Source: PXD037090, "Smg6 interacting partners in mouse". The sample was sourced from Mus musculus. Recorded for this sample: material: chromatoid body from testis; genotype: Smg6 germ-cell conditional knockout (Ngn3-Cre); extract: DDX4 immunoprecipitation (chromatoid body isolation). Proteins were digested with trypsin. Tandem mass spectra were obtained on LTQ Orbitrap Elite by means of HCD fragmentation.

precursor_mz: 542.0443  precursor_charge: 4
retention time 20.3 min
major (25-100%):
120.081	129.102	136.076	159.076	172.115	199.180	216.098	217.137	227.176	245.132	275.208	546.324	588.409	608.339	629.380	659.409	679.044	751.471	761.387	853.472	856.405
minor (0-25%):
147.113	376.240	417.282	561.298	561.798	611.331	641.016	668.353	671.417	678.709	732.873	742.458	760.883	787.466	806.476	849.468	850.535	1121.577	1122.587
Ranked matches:
  MLSQPLKDSDAEVYSIIKK: 90%
Calculated mass: 2164.1450 Da
Matched intensity: 55%
Backbone bonds with an ion: 8 of 18
Source protein: Serine hydroxymethyltransferase, cytosolic (Shmt1, P50431)
Protein positions: 15-33
Ions assigned:
129.102,y1-H2O
136.076,Y immonium
147.113,y1
199.180,internal II-CO
216.098,internal SQ
217.137,a2
227.176,internal II
245.132,b2
275.208,y2
376.240,y6 2+
588.409,y5
641.016,y17 3+
678.709,y18 3+
679.044,y18 3+ 13C
751.471,y6
850.535,y7
853.472,y15 2+